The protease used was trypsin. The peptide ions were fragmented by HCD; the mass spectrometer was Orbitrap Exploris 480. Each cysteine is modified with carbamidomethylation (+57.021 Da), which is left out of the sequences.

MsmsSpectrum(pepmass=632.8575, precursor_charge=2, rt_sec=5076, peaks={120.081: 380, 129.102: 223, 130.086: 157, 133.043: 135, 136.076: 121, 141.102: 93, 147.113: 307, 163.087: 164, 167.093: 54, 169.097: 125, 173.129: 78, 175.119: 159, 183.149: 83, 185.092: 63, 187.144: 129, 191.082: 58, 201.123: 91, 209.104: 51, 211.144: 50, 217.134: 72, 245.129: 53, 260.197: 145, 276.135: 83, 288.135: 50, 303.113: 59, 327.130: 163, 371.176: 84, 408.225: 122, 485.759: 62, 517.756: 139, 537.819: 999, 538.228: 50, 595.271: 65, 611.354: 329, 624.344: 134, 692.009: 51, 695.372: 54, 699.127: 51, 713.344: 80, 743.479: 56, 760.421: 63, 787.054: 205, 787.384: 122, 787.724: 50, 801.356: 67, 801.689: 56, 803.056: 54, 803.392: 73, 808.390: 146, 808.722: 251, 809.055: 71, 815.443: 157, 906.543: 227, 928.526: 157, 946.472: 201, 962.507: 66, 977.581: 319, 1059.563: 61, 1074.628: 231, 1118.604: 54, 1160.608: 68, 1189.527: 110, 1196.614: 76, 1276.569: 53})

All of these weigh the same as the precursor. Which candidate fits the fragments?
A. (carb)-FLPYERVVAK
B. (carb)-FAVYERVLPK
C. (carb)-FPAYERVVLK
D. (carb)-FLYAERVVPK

Option C.

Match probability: 90%
Ions assigned: 147.113 (y1), 260.197 (y2), 743.479 (y6), 906.543 (y7), 977.581 (y8), 1074.628 (y9), 537.819 (y9²⁺), 191.082 (b1), 288.135 (b2), 1118.604 (b9), 129.102 (y1-H2O), 130.086 (y1-NH3), 163.087 (a1), 624.344 (precursor-NH3²⁺), 141.102 (internal-PA-CO), 169.097 (internal-PA), 120.081 (Imm-F), 136.076 (Imm-Y)